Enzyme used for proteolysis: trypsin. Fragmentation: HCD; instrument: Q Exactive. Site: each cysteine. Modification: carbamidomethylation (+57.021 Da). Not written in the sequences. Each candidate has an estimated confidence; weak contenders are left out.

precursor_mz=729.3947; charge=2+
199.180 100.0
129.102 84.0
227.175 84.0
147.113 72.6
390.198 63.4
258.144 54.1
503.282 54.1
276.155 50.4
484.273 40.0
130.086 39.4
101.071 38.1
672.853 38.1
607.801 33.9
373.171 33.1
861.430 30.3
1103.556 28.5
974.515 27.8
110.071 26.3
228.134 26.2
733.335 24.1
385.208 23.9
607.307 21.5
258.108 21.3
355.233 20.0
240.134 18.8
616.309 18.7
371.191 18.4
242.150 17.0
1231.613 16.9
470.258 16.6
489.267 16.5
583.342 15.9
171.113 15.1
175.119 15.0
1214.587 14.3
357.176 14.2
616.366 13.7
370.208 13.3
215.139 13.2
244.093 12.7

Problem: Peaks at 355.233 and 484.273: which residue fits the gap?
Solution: A residue mass of 129.043, that of glutamate (E), matches the observed gap of 129.040.

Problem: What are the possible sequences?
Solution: ILQELKEDNVEK
Estimated probability: 98%

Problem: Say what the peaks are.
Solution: 199.180 -> a2; 129.102 -> y1-H2O; 227.175 -> b2; 147.113 -> y1; 258.144 -> y2-H2O; 276.155 -> y2; 484.273 -> b4; 130.086 -> y1-NH3; 101.071 -> immonium Q; 672.853 -> y11^2; 607.801 -> y10-NH3^2; 373.171 -> internal KED; 861.430 -> y7; 1103.556 -> y9; 974.515 -> y8; 733.335 -> y6; 607.307 -> y10-H2O^2; 258.108 -> internal QE; 355.233 -> b3; 616.309 -> y10^2; 371.191 -> internal LQE; 242.150 -> internal LQ; 1231.613 -> y10; 489.267 -> y4; 1214.587 -> y10-NH3

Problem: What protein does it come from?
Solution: Type IV pilus assembly protein PilM (Cthe_0184, A3DBU6, Acetivibrio thermocellus), residues 126 to 137.

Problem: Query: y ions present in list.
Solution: y1, y2, y4, y6, y7, y8, y9, y10 and y11.

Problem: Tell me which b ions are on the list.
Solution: b2, b3 and b4.